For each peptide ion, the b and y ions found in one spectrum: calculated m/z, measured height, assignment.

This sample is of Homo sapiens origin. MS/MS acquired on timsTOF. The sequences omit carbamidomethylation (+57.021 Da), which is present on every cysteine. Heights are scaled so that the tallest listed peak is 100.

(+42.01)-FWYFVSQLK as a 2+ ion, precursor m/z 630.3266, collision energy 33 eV
260.197 26 y2
376.166 17 b2
475.287 19 y4
539.229 21 b3
574.356 39 y5
686.297 19 b4
721.424 100 y6
785.366 24 b5
884.488 65 y7
1070.567 18 y8

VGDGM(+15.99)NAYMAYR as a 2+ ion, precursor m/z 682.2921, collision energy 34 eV
272.124 17 b3
329.146 22 b4
338.182 17 y2
409.219 39 y3
476.181 43 b5
540.260 100 y4
590.224 39 b6
661.261 37 b7
703.323 93 y5
774.360 24 y6
824.324 13 b8
888.403 28 y7
955.365 19 b9
1026.402 15 b10
1035.439 19 y8
1092.460 32 y9
1189.465 9 b11
1207.487 15 y10
1264.509 10 y11

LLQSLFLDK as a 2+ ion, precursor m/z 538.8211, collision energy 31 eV
522.292 75 y4
635.376 31 y5
722.408 100 y6
850.467 39 y7
963.551 49 y8

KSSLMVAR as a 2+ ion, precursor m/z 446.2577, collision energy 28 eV
303.166 40 b3
345.224 65 y3
476.265 26 y4
589.349 24 y5
646.359 41 b6
676.381 93 y6
763.413 100 y7